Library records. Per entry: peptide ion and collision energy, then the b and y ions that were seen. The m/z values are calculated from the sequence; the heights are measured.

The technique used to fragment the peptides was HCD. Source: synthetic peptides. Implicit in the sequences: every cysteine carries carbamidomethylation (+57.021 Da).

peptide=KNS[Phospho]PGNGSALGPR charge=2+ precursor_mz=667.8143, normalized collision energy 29
175.12   3 = y1
243.15   23 = b2
272.17   3 = y2
329.19   9 = y3
410.14   18 = b3
442.28   3 = y4
463.25   5 = y10^2+
513.31   4 = y5
546.75   2 = y11^2+
600.35   3 = y6
603.77   3 = y12^2+
657.37   15 = y7
678.26   6 = b6
771.41   7 = y8
828.43   5 = y9
893.35   2 = b9
925.48   100 = y10
1006.44   5 = b10
1063.46   1 = b11
1092.48   6 = y11
1206.53   4 = y12

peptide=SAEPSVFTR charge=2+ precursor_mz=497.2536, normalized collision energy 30
159.08   42 = b2
175.12   4 = y1
276.17   5 = y2
288.12   9 = b3
353.70   40 = y6^2+
423.24   22 = y3
522.30   8 = y4
609.34   21 = y5
706.39   100 = y6
835.43   11 = y7

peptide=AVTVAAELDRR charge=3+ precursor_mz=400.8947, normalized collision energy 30
166.11   7 = y2^2+
171.11   17 = b2
175.12   22 = y1
272.16   7 = b3
280.17   4 = y4^2+
331.22   20 = y2
380.21   6 = y6^2+
415.73   36 = y7^2+
465.26   21 = y8^2+
515.79   100 = y9^2+
559.33   3 = y4
565.32   7 = y10^2+
642.35   1 = b7
688.37   2 = y5
759.41   2 = y6
830.45   4 = y7

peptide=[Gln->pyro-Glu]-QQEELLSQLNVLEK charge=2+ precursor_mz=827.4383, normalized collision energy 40
147.11   19 = y1
240.10   100 = b2
276.16   18 = y2
369.14   86 = b3
389.24   30 = y3
488.31   14 = y4
498.18   67 = b4
602.35   17 = y5
611.27   13 = b5
715.43   13 = y6
724.35   2 = b6
843.49   4 = y7
930.53   24 = y8
1043.61   9 = y9
1156.69   2 = y10

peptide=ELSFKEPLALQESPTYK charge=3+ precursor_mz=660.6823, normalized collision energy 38
147.11   24 = y1
243.13   16 = b2
254.64   6 = y4^2+
298.16   2 = y5^2+
310.18   61 = y2
330.17   7 = b3
411.22   27 = y3
416.22   3 = b7^2+
477.23   3 = b4
508.28   100 = y4
595.31   67 = y5
605.33   6 = b5
688.36   4 = y12^2+
724.35   46 = y6
734.37   19 = b6
831.42   7 = b7
852.41   33 = y7
944.51   6 = b8
965.49   17 = y8
1015.55   13 = b9
1036.53   12 = y9
1128.63   3 = b10
1246.67   10 = y11

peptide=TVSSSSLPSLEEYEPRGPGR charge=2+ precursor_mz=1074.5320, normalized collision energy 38
175.12   22 = y1
201.12   49 = b2
288.16   17 = b3
329.19   15 = y3
375.19   4 = b4
386.21   53 = y4
462.22   8 = b5
639.37   100 = y6
651.83   4 = y11^2+
743.87   66 = y13^2+
768.41   2 = y7
800.41   22 = y14^2+
843.93   9 = y15^2+
887.44   10 = y16^2+
930.96   13 = y17^2+
931.47   18 = y8
974.47   19 = y18^2+
1024.01   3 = y19^2+
1060.52   11 = y9
1189.56   8 = y10
1389.68   4 = y12
1486.73   20 = y13

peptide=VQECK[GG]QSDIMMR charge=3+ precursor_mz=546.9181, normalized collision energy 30
175.12   15 = y1
228.13   43 = b2
275.65   2 = y4^2+
306.16   17 = y2
357.18   10 = b3
380.18   4 = b5^2+
437.20   59 = y3
444.21   3 = b6^2+
517.21   5 = b4
545.24   3 = b8^2+
550.28   49 = y4
561.77   14 = y8^2+
641.79   16 = y9^2+
665.31   43 = y5
706.31   12 = y10^2+
752.34   100 = y6
759.35   2 = b5
880.40   36 = y7
1089.46   2 = b8
1122.54   6 = y8

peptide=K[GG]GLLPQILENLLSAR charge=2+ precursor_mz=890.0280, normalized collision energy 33
175.12   1 = y1
300.17   4 = b2
333.19   2 = y3
413.25   20 = b3
446.27   3 = y4
526.33   29 = b4
627.36   3 = y11^2+
673.40   5 = y6
683.91   2 = y12^2+
751.45   2 = b6
802.44   4 = y7
864.53   3 = b7
915.53   9 = y8
1028.61   7 = y9
1156.67   4 = y10
1253.72   100 = y11
1366.81   11 = y12
1479.89   3 = y13

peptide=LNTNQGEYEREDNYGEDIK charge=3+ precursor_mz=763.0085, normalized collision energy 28
147.11   12 = y1
228.13   53 = b2
260.20   47 = y2
329.18   12 = b3
375.22   5 = y3
443.22   6 = b4
561.29   8 = y5
571.28   7 = b5
619.79   8 = y10^2+
684.31   7 = y11^2+
724.35   4 = y6
725.32   5 = b12^2+
757.35   89 = b7
765.84   23 = y12^2+
830.36   11 = y13^2+
838.39   9 = y7
858.87   86 = y14^2+
922.90   38 = y15^2+
953.42   2 = y8
979.92   45 = y16^2+
1014.41   4 = b17^2+
1030.45   100 = y17^2+
1070.96   2 = b18^2+
1087.47   29 = y18^2+